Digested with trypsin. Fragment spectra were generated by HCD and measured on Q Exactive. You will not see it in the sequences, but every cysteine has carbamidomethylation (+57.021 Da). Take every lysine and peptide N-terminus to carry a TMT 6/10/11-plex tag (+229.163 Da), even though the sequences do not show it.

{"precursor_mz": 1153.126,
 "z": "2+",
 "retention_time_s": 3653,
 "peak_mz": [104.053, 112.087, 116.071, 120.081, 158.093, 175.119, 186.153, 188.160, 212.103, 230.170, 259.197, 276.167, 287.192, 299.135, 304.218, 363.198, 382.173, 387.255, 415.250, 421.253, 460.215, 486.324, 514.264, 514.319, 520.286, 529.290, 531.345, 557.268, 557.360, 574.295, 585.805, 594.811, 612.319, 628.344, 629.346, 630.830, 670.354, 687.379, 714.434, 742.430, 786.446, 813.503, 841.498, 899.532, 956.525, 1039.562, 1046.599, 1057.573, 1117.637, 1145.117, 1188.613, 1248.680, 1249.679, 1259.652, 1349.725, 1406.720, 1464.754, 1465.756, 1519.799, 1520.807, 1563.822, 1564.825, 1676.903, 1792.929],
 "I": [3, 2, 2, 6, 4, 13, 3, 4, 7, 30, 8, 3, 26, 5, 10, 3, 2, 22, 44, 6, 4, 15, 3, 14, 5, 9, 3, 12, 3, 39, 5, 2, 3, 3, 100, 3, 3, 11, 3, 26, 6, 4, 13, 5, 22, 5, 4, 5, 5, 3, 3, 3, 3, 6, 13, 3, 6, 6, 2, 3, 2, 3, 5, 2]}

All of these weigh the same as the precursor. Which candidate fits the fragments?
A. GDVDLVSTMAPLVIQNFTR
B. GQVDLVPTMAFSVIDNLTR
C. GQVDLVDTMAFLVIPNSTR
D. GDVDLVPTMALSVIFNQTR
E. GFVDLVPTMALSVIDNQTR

C, namely GQVDLVDTMAFLVIPNSTR. Series b and y, matched ions: 3 for A, 11 for B, 26 for C, 3 for D and 3 for E.

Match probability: 99%
Annotated peaks:
| m/z | ion |
|---|---|
| 175.119 | y(1) |
| 276.167 | y(2) |
| 363.198 | y(3) |
| 574.295 | y(5) |
| 687.379 | y(6) |
| 786.446 | y(7) |
| 899.532 | y(8) |
| 1046.599 | y(9) |
| 1117.637 | y(10) |
| 1248.680 | y(11) |
| 1349.725 | y(12) |
| 1464.754 | y(13) |
| 1563.822 | y(14) |
| 1676.903 | y(15) |
| 287.192 | b(1) |
| 415.250 | b(2) |
| 514.319 | b(3) |
| 629.346 | b(4) |
| 742.430 | b(5) |
| 841.498 | b(6) |
| 956.525 | b(7) |
| 1057.573 | b(8) |
| 1188.613 | b(9) |
| 1259.652 | b(10) |
| 1406.720 | b(11) |
| 1519.799 | b(12) |
| 158.093 | y(1)-NH3 |
| 460.215 | y(4)-NH3 |
| 557.268 | y(5)-NH3 |
| 670.354 | y(6)-NH3 |
| 612.319 | b(4)-NH3 |
| 1039.562 | b(8)-H2O |
| 259.197 | a(1) |
| 387.255 | a(2) |
| 486.324 | a(3) |
| 714.434 | a(5) |
| 813.503 | a(6) |
| 212.103 | internal-PN |
| 299.135 | internal-PNS |
| 104.053 | immonium M |
| 112.087 | immonium R-NH3 |
| 120.081 | immonium F |
| 230.170 | whole tag |
| 1249.679 | y(11) isotope |
| 1465.756 | y(13) isotope |
| 1520.807 | b(12) isotope |
| 1564.825 | y(14) isotope |